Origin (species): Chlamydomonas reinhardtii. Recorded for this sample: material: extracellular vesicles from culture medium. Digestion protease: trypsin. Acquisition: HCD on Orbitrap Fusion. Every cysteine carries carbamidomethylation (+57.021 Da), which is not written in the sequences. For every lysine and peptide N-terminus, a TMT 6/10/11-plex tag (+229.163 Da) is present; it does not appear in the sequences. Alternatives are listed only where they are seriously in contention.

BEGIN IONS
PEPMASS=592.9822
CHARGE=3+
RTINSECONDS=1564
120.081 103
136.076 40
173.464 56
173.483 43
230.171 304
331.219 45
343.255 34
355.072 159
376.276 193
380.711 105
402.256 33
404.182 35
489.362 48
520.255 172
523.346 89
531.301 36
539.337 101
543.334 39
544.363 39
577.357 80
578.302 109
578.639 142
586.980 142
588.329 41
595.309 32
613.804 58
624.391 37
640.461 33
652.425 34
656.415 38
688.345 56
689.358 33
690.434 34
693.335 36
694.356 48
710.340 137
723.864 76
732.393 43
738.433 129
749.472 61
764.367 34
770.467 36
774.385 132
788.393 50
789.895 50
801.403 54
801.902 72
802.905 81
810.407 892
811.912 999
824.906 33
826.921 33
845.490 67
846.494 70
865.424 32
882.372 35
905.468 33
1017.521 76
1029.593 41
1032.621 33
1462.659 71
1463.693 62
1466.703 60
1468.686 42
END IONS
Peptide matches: {"TAWGSLGDNTFK plus a sodium ion in place of a proton (+21.982 Da), site not determined": 0.90}
Observed mass: 1775.925 Da
Matched peaks: whole tag = 230.171; y1 = 376.276; prec-H2O^3+ = 586.980; y4 = 738.433; immonium F = 120.081; y2 = 523.346; y11^2+ = 723.864; y10^2+ = 688.345; b1 = 331.219; b5 = 732.393; b3 = 588.329; y3 = 624.391; b2 = 402.256; y9^2+ = 595.309